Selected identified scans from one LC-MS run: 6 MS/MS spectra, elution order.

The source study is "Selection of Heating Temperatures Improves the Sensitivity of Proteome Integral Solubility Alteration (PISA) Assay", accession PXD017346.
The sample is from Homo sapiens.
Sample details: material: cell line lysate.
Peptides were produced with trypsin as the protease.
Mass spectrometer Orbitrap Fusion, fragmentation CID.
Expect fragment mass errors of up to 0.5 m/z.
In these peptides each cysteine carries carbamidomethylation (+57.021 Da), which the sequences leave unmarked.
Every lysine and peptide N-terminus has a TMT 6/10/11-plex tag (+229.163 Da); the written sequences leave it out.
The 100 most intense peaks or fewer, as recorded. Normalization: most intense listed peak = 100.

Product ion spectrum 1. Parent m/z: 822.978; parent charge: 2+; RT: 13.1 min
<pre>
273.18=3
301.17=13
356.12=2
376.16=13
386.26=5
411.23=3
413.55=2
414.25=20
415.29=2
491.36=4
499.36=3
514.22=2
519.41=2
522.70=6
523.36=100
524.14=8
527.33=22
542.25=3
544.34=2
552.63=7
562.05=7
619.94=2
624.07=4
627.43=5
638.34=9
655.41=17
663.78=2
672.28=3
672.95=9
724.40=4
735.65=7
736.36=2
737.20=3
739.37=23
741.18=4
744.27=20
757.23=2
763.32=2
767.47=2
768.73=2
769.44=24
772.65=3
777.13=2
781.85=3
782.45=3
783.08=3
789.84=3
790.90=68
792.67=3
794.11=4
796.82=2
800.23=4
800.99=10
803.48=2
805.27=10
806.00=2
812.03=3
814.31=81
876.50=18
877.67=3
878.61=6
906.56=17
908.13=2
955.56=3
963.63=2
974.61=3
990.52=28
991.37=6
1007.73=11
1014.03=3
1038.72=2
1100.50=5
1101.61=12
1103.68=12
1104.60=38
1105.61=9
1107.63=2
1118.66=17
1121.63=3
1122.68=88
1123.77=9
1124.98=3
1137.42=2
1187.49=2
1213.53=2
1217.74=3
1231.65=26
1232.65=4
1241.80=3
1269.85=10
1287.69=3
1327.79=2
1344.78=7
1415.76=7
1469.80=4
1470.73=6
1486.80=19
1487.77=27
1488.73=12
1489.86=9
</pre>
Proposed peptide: AILQNHTDFK (near certain)
Modified residues: only the fixed ones
Cleavages seen: 9 of 9
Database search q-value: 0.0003
Species: Homo sapiens
Annotation: a(1)+ = 273.18, b(1)+ = 301.17, y(1)+ = 376.16, a(2)+ = 386.26, b(2)+ = 414.25, b(2)+ iso1 = 415.29, a(3)+ = 499.36, y(2)+ = 523.36, b(3)+ = 527.33, a(4)+ = 627.43, y(3)+ = 638.34, b(4)+ = 655.41, y(9)++ = 672.95, y(4)+ = 739.37, b(5)+ = 769.44, precursor-H2O++ = 814.31, y(5)+ = 876.50, y(5)+ iso1 = 877.67, b(6)+ = 906.56, y(6)+ = 990.52, y(6)+ iso1 = 991.37, y(7)-H2O+ = 1100.50, y(7)-NH3+ = 1101.61, b(8)-H2O+ = 1104.60, y(7)+ = 1118.66, b(8)+ = 1122.68, b(8)+ iso1 = 1123.77, y(8)+ = 1231.65, y(8)+ iso1 = 1232.65, y(9)-NH3+ = 1327.79, y(9)+ = 1344.78

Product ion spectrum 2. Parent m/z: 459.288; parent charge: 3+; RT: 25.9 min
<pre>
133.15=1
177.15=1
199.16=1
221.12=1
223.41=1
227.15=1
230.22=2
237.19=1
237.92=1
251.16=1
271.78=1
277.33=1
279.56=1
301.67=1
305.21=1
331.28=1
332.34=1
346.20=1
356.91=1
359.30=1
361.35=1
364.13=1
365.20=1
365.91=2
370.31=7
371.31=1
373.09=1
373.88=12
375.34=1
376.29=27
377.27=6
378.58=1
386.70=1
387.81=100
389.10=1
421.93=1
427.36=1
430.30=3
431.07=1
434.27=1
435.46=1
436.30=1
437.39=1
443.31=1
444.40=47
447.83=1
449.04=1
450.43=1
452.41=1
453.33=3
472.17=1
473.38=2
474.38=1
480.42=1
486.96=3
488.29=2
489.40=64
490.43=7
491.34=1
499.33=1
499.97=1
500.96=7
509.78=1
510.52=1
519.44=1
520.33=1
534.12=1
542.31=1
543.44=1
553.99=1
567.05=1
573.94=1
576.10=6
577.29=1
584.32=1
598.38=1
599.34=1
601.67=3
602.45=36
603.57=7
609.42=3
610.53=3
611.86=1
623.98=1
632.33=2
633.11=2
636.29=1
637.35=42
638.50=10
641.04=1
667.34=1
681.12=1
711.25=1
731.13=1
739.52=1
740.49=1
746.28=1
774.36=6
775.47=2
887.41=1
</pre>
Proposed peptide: FPYHLIK (near certain)
Modified residues: only the fixed ones
Cleavages seen: 5 of 6
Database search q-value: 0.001
Species: Homo sapiens
Annotation: y(4)++ = 370.31, y(1)+ = 376.29, b(1)+ = 377.27, b(4)++ = 387.81, b(5)++ = 444.40, precursor-H2O+++ = 453.33, y(2)+ = 489.40, y(2)+ iso1 = 490.43, y(3)+ = 602.45, y(3)+ iso1 = 603.57, a(3)+ = 609.42, b(3)+ = 637.35, b(3)+ iso1 = 638.50, b(4)+ = 774.36, b(4)+ iso1 = 775.47

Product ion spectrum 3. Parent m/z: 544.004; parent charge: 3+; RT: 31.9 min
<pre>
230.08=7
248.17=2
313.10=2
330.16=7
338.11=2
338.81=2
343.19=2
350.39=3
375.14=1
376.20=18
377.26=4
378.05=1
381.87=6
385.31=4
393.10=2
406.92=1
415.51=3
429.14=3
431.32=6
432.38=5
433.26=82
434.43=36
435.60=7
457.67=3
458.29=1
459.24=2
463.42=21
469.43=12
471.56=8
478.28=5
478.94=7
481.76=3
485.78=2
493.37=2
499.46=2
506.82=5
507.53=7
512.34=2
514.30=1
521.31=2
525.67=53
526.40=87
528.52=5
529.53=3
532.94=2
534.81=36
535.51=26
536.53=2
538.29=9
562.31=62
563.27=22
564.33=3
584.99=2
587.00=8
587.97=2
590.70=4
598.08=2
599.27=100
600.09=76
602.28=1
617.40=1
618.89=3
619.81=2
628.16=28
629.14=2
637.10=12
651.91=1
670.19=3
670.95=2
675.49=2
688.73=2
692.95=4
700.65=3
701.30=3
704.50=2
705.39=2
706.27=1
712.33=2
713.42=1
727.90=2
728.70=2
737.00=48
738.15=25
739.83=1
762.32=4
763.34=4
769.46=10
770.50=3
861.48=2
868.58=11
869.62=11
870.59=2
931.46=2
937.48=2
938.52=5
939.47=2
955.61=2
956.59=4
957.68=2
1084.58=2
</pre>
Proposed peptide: LGGNVVVSLEGK (very likely)
Modified residues: only the fixed ones
Cleavages seen: 6 of 11
Annotation: y(1)+ = 376.20, y(1)+ iso1 = 377.26, b(6)++ = 385.31, y(6)++ = 431.32, y(2)+ = 433.26, b(8)-H2O++ = 469.43, b(8)++ = 478.28, b(9)-H2O++ = 525.67, b(9)++ = 534.81, precursor-H2O+++ = 538.29, y(3)+ = 562.31, y(3)+ iso1 = 563.27, b(10)++ = 599.27, b(11)++ = 628.16, b(6)+ = 769.46, b(6)+ iso1 = 770.50, b(7)+ = 868.58, b(8)-NH3+ = 938.52, b(8)-NH3+ iso1 = 939.47

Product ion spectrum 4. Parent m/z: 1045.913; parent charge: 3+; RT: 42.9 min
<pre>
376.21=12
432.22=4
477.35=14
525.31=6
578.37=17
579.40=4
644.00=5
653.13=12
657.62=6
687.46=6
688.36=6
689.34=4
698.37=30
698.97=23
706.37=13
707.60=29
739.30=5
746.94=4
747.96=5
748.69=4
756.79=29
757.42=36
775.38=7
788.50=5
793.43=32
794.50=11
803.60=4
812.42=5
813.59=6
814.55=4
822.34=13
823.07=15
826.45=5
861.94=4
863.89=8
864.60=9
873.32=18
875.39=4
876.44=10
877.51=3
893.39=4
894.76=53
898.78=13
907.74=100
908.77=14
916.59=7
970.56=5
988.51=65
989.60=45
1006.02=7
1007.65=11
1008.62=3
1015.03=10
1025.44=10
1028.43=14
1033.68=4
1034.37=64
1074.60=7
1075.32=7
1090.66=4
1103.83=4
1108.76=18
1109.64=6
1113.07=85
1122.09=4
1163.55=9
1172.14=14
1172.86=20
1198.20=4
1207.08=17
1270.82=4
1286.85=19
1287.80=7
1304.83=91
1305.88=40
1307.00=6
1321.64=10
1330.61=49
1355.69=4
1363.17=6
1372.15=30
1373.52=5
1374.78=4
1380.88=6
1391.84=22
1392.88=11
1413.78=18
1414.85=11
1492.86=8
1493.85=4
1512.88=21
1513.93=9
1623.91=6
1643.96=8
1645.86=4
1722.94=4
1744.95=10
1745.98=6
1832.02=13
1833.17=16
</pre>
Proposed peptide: TTPSATSLPQTVVMTSPVTLTSQTTK (near certain)
Modified residues: only the fixed ones
Cleavages seen: 18 of 25
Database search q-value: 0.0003
Species: Homo sapiens
Annotation: y(1)+ = 376.21, b(2)+ = 432.22, y(2)+ = 477.35, y(3)+ = 578.37, y(3)+ iso1 = 579.40, y(10)++ = 653.13, b(5)+ = 687.46, y(4)-H2O+ = 688.36, y(4)+ = 706.37, b(12)++ = 707.60, y(12)++ = 746.94, b(13)-H2O++ = 747.96, b(13)++ = 757.42, b(6)+ = 788.50, y(5)+ = 793.43, y(5)+ iso1 = 794.50, y(13)-H2O++ = 803.60, y(13)++ = 812.42, b(14)-H2O++ = 813.59, b(14)++ = 822.34, y(14)++ = 861.94, b(15)++ = 873.32, b(7)+ = 875.39, y(6)-H2O+ = 876.44, y(6)+ = 894.76, b(16)-H2O++ = 907.74, b(16)++ = 916.59, b(8)-H2O+ = 970.56, b(8)+ = 988.51, b(8)+ iso1 = 989.60, y(7)+ = 1007.65, y(7)+ iso1 = 1008.62, b(18)++ = 1015.03, y(18)++ = 1074.60, y(8)-H2O+ = 1090.66, y(8)+ = 1108.76, y(8)+ iso1 = 1109.64, b(21)++ = 1172.14, b(23)-H2O++ = 1270.82, y(10)+ = 1304.83, y(10)+ iso1 = 1305.88, b(24)++ = 1330.61, y(11)-NH3+ = 1374.78, b(25)++ = 1380.88, y(11)+ = 1391.84, y(11)+ iso1 = 1392.88, b(12)+ = 1413.78, b(12)+ iso1 = 1414.85, y(12)+ = 1492.86, y(12)+ iso1 = 1493.85, b(13)+ = 1512.88, b(13)+ iso1 = 1513.93, y(13)+ = 1623.91, b(14)+ = 1643.96, y(14)+ = 1722.94, b(15)+ = 1744.95, b(15)+ iso1 = 1745.98, b(16)+ = 1832.02, b(16)+ iso1 = 1833.17

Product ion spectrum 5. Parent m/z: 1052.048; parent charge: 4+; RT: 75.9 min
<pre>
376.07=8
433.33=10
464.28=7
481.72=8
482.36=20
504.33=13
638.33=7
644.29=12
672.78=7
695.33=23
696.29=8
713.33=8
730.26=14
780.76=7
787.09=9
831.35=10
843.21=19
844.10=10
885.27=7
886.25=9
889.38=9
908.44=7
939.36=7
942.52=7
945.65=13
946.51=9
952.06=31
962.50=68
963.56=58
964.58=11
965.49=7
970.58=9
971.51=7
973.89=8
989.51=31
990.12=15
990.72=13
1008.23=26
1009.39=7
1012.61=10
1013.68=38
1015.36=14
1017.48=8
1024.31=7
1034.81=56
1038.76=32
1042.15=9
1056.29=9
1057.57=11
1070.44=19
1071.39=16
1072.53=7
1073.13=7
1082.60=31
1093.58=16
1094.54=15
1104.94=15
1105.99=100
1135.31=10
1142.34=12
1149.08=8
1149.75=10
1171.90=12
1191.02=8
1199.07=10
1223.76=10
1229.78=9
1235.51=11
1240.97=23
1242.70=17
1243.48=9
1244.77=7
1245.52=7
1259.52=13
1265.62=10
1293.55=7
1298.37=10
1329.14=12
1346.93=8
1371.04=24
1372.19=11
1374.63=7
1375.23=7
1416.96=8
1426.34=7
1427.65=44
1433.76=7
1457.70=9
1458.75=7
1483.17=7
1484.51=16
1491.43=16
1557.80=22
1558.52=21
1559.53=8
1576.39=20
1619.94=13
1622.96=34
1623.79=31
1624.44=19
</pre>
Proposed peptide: TSWNIPQPGEGDVREEALSTGGLDLIFMPGLGFDK (very likely)
Modified residues: only the fixed ones
Cleavages seen: 12 of 34
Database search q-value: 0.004
Species: Homo sapiens
Annotation: y(1)+ = 376.07, y(6)++ = 433.33, y(7)++ = 481.72, y(3)+ = 638.33, y(4)+ = 695.33, y(4)+ iso1 = 696.29, b(5)+ = 831.35, y(7)+ = 962.50, y(8)+ = 1093.58, b(18)++ = 1104.94, b(20)++ = 1199.07, y(22)++ = 1298.37, y(25)++ = 1433.76, b(26)++ = 1483.17

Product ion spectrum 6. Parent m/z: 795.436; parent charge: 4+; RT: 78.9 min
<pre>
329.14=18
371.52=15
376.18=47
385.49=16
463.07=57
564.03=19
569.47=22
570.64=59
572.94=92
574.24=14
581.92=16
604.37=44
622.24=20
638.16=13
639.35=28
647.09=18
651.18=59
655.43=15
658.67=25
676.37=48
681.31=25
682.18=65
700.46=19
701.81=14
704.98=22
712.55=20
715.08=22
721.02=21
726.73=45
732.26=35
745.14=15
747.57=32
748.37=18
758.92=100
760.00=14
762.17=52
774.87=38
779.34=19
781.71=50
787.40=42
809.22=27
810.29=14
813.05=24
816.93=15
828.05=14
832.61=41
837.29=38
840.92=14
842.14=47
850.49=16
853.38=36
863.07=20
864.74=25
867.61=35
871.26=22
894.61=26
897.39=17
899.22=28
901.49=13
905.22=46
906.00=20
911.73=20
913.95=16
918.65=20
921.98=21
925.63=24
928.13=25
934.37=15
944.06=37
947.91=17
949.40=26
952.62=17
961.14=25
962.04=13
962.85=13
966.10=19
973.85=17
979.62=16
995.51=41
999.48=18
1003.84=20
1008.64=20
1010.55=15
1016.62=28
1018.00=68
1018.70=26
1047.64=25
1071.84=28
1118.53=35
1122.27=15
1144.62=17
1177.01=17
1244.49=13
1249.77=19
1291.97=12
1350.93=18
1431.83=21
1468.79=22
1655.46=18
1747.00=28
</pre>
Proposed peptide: NFIPFMNSLGLVTSNGLPEVENLSK (very likely)
Modified residues: only the fixed ones
Cleavages seen: 9 of 24
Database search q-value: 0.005
Species: Homo sapiens
Annotation: y(1)+ = 376.18, y(2)+ or a(2)+ = 463.07, y(8)++ = 572.94, b(3)+ = 604.37, y(11)++ = 715.08, b(12)++ = 781.71, y(13)++ = 809.22, b(13)++ = 832.61, y(6)-NH3+ = 901.49, y(6)+ = 918.65, b(16)-H2O++ = 952.62, b(6)+ = 979.62, b(17)++ = 1018.00, y(7)+ = 1047.64, y(8)+ = 1144.62